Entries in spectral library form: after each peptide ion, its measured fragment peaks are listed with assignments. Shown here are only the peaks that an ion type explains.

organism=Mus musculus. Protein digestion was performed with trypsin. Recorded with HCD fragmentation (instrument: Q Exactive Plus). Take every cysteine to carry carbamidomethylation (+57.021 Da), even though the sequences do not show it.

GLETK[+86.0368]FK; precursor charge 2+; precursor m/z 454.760
102.055	3	Imm-E
120.081	4	Imm-F
129.103	8	y1-H2O
130.087	4	y1-NH3
143.118	100	a2
147.113	9	y1
171.113	14	b2
215.140	2	internal LE-CO
243.135	2	internal LE
272.160	1	a3
276.171	3	y2-H2O
288.192	2	internal TK[+86.0368]-CO
294.182	24	y2
298.177	1	internal TK[+86.0368]-H2O
316.187	8	internal TK[+86.0368]
334.213	5	internal K[+86.0368]F-CO
362.207	2	internal K[+86.0368]F
383.193	6	b4-H2O
401.206	1	b4
427.220	14	internal ETK[+86.0368]-H2O
445.231	8	internal ETK[+86.0368]
463.255	3	internal TK[+86.0368]F
490.302	1	y3-H2O
508.314	11	y3
591.350	1	y4-H2O
609.362	16	y4
720.395	14	y5-H2O
738.406	20	y5
Confidence: 90%